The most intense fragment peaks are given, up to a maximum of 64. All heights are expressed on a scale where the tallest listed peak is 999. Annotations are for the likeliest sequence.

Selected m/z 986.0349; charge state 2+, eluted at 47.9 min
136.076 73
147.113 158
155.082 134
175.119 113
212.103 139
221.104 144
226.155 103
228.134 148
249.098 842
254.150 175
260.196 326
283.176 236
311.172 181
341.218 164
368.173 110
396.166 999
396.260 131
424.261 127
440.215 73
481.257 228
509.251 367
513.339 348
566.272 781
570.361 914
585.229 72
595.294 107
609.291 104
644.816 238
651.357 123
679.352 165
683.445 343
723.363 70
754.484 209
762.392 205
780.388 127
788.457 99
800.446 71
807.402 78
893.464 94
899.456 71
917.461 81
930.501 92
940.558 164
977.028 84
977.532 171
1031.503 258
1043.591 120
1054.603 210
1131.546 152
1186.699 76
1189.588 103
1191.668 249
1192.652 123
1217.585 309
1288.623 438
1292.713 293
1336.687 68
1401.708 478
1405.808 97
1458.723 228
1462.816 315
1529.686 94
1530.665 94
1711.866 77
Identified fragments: 147.113 (y1), 260.196 (y2), 513.339 (y5), 570.361 (y6), 683.445 (y7), 754.484 (y8), 940.558 (y9), 1054.603 (y10), 1191.668 (y11), 1292.713 (y12), 1405.808 (y13), 1462.816 (y14), 788.457 (y15^2+), 249.098 (b2), 396.166 (b3), 509.251 (b4), 566.272 (b5), 679.352 (b6), 917.461 (b8), 1031.503 (b9), 1217.585 (b10), 609.291 (b10^2+), 1288.623 (b11), 644.816 (b11^2+), 1401.708 (b12), 1458.723 (b13), 1711.866 (b16), 762.392 (b7-H2O), 899.456 (b8-H2O), 221.104 (a2), 368.173 (a3), 481.257 (a4), 651.357 (a6), 1189.588 (a10), 977.028 (p-H2O^2+), 155.082 (internal GP), 212.103 (internal GPG), 254.150 (internal PGV), 311.172 (internal GPGV), 977.532 (p-H2O^2+ M+1)
Peptide call: [Gln->pyro-Glu]-QHFLGLTHNWAIGPGVLK (prob. 99%)
Modifications: cyclisation to pyroglutamate on the N-terminus
Molecular formula: C94H139N25O22
Calculated mass: 1970.0527 Da
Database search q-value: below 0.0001
Observed mass: 1970.055 Da
Residues the ladder does not order: Q1-H2, P14-V16

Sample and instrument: Digestion protease: trypsin. Measurements were performed with Q Exactive as the instrument.